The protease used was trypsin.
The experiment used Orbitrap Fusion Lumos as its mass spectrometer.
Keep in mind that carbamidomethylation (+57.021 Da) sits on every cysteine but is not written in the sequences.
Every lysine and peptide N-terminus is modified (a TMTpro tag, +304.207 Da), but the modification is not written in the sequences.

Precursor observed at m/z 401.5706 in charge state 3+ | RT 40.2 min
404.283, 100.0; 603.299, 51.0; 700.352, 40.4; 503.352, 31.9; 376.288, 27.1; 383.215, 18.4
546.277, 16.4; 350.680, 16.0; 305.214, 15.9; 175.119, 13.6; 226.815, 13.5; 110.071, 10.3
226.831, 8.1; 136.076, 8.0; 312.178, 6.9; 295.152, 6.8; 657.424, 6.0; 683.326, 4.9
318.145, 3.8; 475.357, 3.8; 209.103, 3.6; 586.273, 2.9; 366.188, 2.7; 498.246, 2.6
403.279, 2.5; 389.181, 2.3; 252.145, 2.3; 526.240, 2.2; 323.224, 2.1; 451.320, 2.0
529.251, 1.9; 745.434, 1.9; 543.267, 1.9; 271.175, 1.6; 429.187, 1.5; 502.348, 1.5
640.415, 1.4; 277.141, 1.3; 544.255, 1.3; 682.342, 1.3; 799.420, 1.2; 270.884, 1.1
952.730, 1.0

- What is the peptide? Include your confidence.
  VVPGYAHR - 0.99

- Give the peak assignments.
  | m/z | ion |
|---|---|
| 175.119 | y1 |
| 312.178 | y2 |
| 383.215 | y3 |
| 546.277 | y4 |
| 603.299 | y5 |
| 700.352 | y6 |
| 350.680 | y6^2 |
| 799.420 | y7 |
| 404.283 | b1 |
| 503.352 | b2 |
| 657.424 | b4 |
| 295.152 | y2-NH3 |
| 366.188 | y3-NH3 |
| 529.251 | y4-NH3 |
| 586.273 | y5-NH3 |
| 683.326 | y6-NH3 |
| 376.288 | a1 |
| 475.357 | a2 |
| 209.103 | int. AH |
| 318.145 | int. PGY |
| 389.181 | int. PGYA |
| 429.187 | int. GYAH |
| 526.240 | int. PGYAH |
| 110.071 | immonium H |
| 136.076 | immonium Y |
| 305.214 | tag ion |

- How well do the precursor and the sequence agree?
  The mass error is +0.6 ppm, as the calculated m/z is 401.5704.